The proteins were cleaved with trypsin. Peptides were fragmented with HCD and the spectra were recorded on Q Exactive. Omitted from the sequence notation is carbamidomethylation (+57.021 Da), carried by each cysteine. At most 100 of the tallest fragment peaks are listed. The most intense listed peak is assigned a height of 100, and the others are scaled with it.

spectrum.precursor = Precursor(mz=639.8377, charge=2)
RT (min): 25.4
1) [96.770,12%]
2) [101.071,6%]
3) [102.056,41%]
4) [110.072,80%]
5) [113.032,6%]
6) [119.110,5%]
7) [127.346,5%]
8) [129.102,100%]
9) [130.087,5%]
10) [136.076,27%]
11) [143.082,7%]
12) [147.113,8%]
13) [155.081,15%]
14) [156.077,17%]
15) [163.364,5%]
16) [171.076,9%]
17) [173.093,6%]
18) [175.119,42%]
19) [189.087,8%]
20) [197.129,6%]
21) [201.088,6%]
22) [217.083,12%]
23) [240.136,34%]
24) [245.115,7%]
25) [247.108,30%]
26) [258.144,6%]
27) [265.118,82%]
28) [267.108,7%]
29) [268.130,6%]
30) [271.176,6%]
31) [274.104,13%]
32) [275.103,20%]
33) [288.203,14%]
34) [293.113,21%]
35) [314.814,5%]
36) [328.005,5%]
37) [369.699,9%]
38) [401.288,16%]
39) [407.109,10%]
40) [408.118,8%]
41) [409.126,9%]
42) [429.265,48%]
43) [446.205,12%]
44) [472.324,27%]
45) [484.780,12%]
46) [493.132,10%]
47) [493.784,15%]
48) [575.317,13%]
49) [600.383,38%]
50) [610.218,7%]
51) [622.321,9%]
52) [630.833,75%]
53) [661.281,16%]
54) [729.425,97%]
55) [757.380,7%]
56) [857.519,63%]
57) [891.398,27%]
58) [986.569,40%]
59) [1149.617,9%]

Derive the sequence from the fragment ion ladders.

For the precursor at m/z 639.8377 in charge state 2+, the neutral mass is 1277.661 Da.

Reading from the C-terminal end, the y series starts at water plus a proton (19.018):
y1 175.119: +156.101 = R
y2 288.203: +113.084 = L/I
y3 401.288: +113.085 = L/I
y4 472.324: +71.036 = A
y5 600.383: +128.059 = Q
y6 729.425: +129.042 = E
y7 857.519: +128.094 = K
y8 986.569: +129.050 = E
y9 1149.617: +163.048 = Y
The last y ion falls 129.05 short of MH+, which corresponds to E

The peptide EYEKEQALIR is the match, with a theoretical mass of 1277.662 Da. The steps do not tell L from I, so the letters chosen there are not shown by the ladders.

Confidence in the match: 99%
Annotation: 729.43 (y_6) | 265.12 (a_2) | 630.83 (parent-H2O²⁺) | 857.52 (y_7) | 429.27 (y_7²⁺) | 175.12 (y_1) | 102.06 (a_1) | 986.57 (y_8) | 600.38 (y_5) | 240.14 (int. EK-H2O) | 136.08 (Y immonium) | 472.32 (y_4) | 293.11 (b_2) | 275.10 (b_2-H2O) | 661.28 (b_5-H2O) | 401.29 (y_3) | 493.78 (y_8²⁺) | 288.20 (y_2) | 575.32 (y_9²⁺) | 484.78 (y_8-H2O²⁺) | 1149.62 (y_9) | 258.14 (int. EK) | 101.07 (Q immonium) | 271.18 (y_2-NH3)